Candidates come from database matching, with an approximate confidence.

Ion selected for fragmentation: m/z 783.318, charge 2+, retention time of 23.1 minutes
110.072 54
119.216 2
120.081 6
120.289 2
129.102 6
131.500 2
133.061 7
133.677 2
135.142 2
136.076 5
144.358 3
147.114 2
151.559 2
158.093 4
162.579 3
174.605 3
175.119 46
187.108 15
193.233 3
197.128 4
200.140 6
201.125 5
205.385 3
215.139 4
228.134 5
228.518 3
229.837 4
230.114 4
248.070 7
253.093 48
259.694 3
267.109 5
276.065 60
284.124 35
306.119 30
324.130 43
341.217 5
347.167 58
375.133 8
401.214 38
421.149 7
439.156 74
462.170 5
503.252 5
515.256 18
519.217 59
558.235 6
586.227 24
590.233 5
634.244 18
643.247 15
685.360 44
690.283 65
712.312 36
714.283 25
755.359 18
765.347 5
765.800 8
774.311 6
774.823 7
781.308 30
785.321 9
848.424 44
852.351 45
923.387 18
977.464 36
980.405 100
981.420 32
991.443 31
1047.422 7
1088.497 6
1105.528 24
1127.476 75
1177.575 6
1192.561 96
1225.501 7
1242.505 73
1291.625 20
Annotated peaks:
980.405: y10
1127.476: y11
439.156: b4
1242.505: y12
690.283: y13^2
519.217: y5
347.167: y3
110.072: imm(H)
253.093: HD internal
175.119: y1
852.351: y8
324.130: b3
306.119: b3-H2O
781.308: y7
714.283: b7
586.227: b5
923.387: y9
634.244: y6
643.247: b6
785.321: b8
421.149: b4-H2O
1047.422: b10
120.081: imm(F)
558.235: a5
774.311: precursor-H2O^2
267.109: EH internal
158.093: y1-NH3
Call: GEHDFGAAFDGDGDR (confidence 0.99)
Mods: none
Intensity explained: 57%
Cleavages seen: 11 of 14
From protein: Phosphoglucomutase-1 (PGM1, P36871)
Residues: 279-293
Protein's organism: Homo sapiens
Neutral mass: 1564.621 Da
Order not fixed by the main ion series: G1-E2, G11-D12, G13-D14

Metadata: Organism(s): Homo sapiens. Sample conditions: run type: fraction series; strain: Hep3B; material: cells; health: hepatocellular carcinoma; method: Q Exactive, data-dependent LC-MS/MS; fraction: fraction 17. Fragmented by HCD.